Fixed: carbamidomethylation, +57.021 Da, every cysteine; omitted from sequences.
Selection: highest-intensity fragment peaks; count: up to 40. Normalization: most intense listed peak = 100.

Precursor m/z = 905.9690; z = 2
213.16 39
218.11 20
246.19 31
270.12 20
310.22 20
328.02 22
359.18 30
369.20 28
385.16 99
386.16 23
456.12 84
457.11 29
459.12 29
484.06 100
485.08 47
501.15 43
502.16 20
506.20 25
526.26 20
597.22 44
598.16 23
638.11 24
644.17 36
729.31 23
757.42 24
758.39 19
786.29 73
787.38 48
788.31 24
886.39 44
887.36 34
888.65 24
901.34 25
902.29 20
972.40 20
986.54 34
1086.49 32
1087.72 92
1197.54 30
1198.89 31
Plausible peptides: {"DPDGVIQTVEINAGGIGR": "99%"}
PTMs: none | Molecular formula: C76H127N23O28 | Monoisotopic mass: 1809.9221 Da | Precursor mass error: +0.7 ppm | Intensity explained: 45% | Backbone bonds with an ion: 10 of 17 | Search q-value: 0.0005 | Taxon: Bacillus subtilis | Precursor neutral mass: 1809.923 Da | Specificity: one end was not made by the enzyme | Order not shown by the fragments: D1-P2, T8-V9, N12-A13, G14-R18
Fragment assignments:
  484.06 b5
  385.16 b4
  456.12 a5
  597.22 b6
  886.39 y9
  213.16 b2
  644.17 y7
  1086.49 y11
  1197.54 y12-NH3
  459.12 y5
  757.42 y8
  386.16 b4 isotope
  598.16 b6 isotope
  328.02 b3
  310.22 b3-H2O

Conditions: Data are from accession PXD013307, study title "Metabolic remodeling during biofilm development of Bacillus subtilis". Taxon: Bacillus subtilis subsp. subtilis NCIB 3610 = ATCC 6051 = DSM 10. Recorded for this sample: strain: NCIB 3610; material: pellicle biofilm cells; time: 32 h. Proteolytic enzyme: trypsin. Fragmented by HCD. MS2 resolution: low (0.5 m/z tolerance).